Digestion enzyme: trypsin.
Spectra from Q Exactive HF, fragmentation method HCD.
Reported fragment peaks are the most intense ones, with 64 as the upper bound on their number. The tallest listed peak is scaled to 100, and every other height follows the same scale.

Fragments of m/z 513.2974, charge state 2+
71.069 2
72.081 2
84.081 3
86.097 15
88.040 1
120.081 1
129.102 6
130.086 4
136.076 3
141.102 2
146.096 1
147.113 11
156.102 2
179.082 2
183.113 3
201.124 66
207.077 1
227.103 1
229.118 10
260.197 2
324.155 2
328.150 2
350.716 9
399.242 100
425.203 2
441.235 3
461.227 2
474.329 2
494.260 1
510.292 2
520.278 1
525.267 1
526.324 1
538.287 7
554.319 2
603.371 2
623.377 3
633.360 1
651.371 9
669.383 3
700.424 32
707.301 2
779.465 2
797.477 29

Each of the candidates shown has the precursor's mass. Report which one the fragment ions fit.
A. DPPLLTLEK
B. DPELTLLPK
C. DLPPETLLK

DLPPETLLK (C). A count of matched b and y ions gives 2 for A, 1 for B and 9 for C.

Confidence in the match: 99%
Interpreted peaks:
84.081: immonium K-NH3
86.097: immonium L/I
88.040: a1
129.102: y1-H2O
130.086: y1-NH3
147.113: y1
201.124: a2
227.103: int. PE
229.118: b2
260.197: y2
324.155: int. PPE
328.150: int. PET
350.716: y6(2+)
399.242: y7(2+)
425.203: int. PPET
441.235: int. PETL
474.329: y4
538.287: int. PPETL
554.319: int. PETLL
603.371: y5
651.371: int. PPETLL
700.424: y6
779.465: y7-H2O
797.477: y7